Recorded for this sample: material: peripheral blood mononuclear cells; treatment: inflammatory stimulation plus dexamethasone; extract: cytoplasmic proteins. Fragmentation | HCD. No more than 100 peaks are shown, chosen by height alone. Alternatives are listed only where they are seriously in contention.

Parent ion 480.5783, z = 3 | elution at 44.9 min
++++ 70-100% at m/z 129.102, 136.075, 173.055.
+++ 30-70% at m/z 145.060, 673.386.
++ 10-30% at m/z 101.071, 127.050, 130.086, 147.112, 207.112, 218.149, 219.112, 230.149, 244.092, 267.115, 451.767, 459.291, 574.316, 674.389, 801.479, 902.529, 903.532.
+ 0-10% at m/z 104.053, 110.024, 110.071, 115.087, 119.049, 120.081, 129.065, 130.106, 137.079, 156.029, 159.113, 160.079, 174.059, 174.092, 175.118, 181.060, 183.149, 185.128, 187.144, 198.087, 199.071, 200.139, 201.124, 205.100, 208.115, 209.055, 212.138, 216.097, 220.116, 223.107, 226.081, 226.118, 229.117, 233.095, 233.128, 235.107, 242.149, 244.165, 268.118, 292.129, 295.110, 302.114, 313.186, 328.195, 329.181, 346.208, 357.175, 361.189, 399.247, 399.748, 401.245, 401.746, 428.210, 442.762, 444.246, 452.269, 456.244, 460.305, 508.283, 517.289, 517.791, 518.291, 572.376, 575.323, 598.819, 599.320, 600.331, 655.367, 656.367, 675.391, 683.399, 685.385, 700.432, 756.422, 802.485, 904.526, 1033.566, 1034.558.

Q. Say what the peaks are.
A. 101.07 (imm. Q), 104.05 (imm. M), 129.07 (internal GA), 129.10 (y1-H2O+), 130.09 (y1-NH3+), 130.11 (y1-H2O+ isotope), 136.08 (imm. Y), 137.08 (imm. Y isotope), 145.06 (a2+), 147.11 (y1+), 173.06 (b2+), 174.06 (b2+ isotope), 200.14 (y2-H2O+), 201.12 (y2-NH3+), 205.10 (internal MT-CO), 207.11 (internal AY-CO), 208.12 (internal AY-CO isotope), 216.10 (a3+), 218.15 (y2+), 226.08 (b3-H2O+), 229.12 (internal DL), 230.15 (y4++), 233.10 (internal MT), 235.11 (internal AY), 242.15 (internal LQ), 244.09 (b3+), 267.12 (internal YM-CO), 268.12 (internal YM-CO isotope), 292.13 (internal GAY), 295.11 (internal YM), 313.19 (internal LQA), 328.20 (y6-H2O++), 329.18 (y3-NH3+), 346.21 (y3+), 357.18 (internal DLQ), 361.19 (internal MTK), 401.25 (y7++), 401.75 (y7++ isotope), 428.21 (internal DLQA), 442.76 (y8-H2O++), 444.25 (internal TKVD), 451.77 (y8++), 452.27 (y8++ isotope), 456.24 (internal VDLQ), 459.29 (y4+), 508.28 (y9-H2O++), 517.29 (y9++), 517.79 (y9++ isotope), 518.29 (y9++ 2nd isotope), 574.32 (y5+), 575.32 (y5+ isotope), 598.82 (y10++), 599.32 (y10++ isotope), 673.39 (y6+), 674.39 (y6+ isotope), 675.39 (y6+ 2nd isotope), 801.48 (y7+), 802.49 (y7+ isotope), 902.53 (y8+), 903.53 (y8+ isotope), 1033.57 (y9+)

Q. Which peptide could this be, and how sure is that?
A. DGAYMTKVDLQAK [high]